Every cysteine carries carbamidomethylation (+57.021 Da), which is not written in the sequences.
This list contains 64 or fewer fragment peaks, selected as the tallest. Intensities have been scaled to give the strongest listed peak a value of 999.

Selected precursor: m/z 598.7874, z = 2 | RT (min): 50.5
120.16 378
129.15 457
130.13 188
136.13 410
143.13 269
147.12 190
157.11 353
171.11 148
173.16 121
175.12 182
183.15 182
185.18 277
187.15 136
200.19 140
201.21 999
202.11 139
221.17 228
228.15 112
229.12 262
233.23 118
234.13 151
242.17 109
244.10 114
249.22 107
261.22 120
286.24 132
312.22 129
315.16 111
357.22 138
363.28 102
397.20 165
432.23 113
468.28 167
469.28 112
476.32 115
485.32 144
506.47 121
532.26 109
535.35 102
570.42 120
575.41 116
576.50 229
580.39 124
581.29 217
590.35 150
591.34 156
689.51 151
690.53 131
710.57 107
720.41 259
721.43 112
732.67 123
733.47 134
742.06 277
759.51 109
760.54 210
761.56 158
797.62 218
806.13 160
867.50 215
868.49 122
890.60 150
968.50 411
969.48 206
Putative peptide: DITFEDLESK
Chance of being right: 99%
Competing matches: none close
PTMs: none
Molecular formula: C52H81N11O21
Error: -0.5 ppm
Bond coverage: 8 of 9
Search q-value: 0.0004
Protein match: NADH dehydrogenase [ubiquinone] 1 alpha subcomplex subunit 8 (A0A913XFI1)
Position in protein: 7-16
Protein's organism: Exaiptasia diaphana
Residues the ladder does not order: D1-I2
Assigned peaks:
120.16: F immonium
129.15: y1-H2O
147.12: y1
201.21: a2
229.12: b2
234.13: y2
312.22: b3-H2O
363.28: y3
476.32: y4
591.34: y5
720.41: y6
867.50: y7
868.49: y7 isotope
968.50: y8
969.48: y8 isotope

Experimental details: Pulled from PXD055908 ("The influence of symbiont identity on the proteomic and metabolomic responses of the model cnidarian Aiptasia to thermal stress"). The sample was prepared from Exaiptasia diaphana. The sample: material: host tissue fraction (symbionts removed). Proteins were proteolysed with trypsin. Instrument = Orbitrap Fusion Lumos; fragmentation = HCD. Fragments were measured at unit resolution, so match them within 0.5 m/z.